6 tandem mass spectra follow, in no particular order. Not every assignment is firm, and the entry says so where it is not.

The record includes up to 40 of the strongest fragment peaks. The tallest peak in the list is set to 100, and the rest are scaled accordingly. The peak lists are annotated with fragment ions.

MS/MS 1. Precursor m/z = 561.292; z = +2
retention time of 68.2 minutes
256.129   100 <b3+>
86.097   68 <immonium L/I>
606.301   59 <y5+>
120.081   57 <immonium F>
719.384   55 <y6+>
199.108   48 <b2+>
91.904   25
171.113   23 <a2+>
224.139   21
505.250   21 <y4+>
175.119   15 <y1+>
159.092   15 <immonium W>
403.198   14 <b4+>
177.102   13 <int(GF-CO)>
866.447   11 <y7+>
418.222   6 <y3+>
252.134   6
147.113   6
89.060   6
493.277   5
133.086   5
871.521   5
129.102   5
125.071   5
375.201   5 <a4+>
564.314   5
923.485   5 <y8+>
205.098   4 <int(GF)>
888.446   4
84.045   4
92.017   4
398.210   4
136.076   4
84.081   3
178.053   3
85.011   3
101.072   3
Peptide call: [+27.9949]-GIGFLTSGWR, highly likely
Backbone bonds with an ion: 7 of 9; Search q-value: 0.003; Observed mass: 1120.569 Da; Order not fixed by the main ion series: G1-I2, G8-W9

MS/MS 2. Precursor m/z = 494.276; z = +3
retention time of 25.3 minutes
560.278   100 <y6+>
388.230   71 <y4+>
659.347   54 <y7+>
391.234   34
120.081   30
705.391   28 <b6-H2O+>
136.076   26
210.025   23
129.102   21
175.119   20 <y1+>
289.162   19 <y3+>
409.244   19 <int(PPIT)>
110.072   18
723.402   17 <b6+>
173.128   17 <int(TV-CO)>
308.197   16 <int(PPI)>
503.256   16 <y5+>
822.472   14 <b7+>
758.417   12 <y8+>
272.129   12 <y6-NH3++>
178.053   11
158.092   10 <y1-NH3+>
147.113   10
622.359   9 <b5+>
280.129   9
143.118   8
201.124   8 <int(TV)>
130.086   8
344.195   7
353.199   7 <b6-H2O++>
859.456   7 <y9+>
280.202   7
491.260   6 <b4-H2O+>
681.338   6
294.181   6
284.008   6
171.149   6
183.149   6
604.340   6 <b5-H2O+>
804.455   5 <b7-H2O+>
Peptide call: [+57.0215]-EKPPITVVGDVGGR, about even; or EK[+57.0215]PPITVVGDVGGR, less likely; or E[+57.0215]KPPITVVGDVGGR, less likely
Observed mass: 1479.806 Da

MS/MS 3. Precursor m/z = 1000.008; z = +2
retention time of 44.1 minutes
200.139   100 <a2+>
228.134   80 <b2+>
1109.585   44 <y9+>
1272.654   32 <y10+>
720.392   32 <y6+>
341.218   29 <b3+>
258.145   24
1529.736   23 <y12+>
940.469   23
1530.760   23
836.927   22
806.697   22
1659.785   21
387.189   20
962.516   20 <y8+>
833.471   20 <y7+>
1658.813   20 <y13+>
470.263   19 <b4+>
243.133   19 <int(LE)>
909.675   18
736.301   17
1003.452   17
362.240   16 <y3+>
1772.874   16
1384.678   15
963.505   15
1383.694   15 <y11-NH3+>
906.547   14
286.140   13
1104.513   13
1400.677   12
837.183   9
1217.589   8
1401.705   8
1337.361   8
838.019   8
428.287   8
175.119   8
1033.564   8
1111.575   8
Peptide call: [+57.0215]-GLLEEQYFELTQESKK, more likely than not
Observed mass: 1998.001 Da

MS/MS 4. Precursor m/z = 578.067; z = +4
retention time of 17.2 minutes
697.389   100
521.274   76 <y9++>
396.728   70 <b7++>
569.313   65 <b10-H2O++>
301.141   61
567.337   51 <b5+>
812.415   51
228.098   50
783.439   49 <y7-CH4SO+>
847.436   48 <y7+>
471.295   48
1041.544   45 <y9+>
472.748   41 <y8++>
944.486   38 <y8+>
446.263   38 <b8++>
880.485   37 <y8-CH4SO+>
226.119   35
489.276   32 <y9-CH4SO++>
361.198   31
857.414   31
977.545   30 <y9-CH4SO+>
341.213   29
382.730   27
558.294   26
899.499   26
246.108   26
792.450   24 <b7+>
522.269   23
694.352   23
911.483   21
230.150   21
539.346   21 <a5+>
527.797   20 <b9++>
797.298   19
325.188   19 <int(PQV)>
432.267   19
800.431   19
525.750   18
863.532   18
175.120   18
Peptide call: [+57.0215]-GRPKAPQVYTIPPPKEQM[+15.9949]AK, less likely; or GRPK[+57.0215]APQVYTIPPPKEQM[+15.9949]AK, less likely
Observed mass: 2308.239 Da

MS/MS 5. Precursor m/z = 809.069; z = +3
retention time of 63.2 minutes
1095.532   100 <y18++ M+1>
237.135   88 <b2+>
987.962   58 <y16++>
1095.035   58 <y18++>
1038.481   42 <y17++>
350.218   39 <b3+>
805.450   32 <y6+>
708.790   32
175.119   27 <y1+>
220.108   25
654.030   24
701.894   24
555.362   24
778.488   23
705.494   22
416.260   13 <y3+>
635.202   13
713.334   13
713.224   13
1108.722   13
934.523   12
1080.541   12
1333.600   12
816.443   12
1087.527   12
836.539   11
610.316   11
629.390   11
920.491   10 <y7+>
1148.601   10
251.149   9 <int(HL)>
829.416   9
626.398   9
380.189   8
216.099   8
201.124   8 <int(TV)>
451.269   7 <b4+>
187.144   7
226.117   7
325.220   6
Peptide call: VHLTPYTVDSPIC[+57.0215]DFLELQR plus a sodium ion in place of a proton (+21.982 Da), site not determined, about even
Observed mass: 2424.185 Da

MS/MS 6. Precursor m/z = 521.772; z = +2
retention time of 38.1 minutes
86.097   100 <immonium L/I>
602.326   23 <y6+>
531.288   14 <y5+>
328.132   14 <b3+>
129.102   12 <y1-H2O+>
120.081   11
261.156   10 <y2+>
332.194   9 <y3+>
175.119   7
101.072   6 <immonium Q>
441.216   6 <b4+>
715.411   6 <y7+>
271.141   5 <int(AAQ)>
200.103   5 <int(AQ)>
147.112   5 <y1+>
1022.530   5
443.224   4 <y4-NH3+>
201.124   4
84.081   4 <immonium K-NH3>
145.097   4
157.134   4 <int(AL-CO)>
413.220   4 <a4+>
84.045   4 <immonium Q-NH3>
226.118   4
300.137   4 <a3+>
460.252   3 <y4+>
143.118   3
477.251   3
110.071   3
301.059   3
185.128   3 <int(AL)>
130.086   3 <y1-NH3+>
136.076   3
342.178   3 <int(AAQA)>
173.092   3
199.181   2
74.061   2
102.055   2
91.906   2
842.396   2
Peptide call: C[+39.9949]ALLAAQANK, more likely than not
Observed mass: 1041.529 Da

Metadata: Organism of origin: Homo sapiens. Experimental condition: strain: HEK293T; material: cells; treatment: paclitaxel (mitotic arrest); time: mitosis; medium: DMEM with 10% fetal bovine serum; extract: anti-FLAG immunoprecipitation, in-gel digest. enzyme=trypsin. The peptide ions were fragmented by HCD; the mass spectrometer was Q Exactive HF.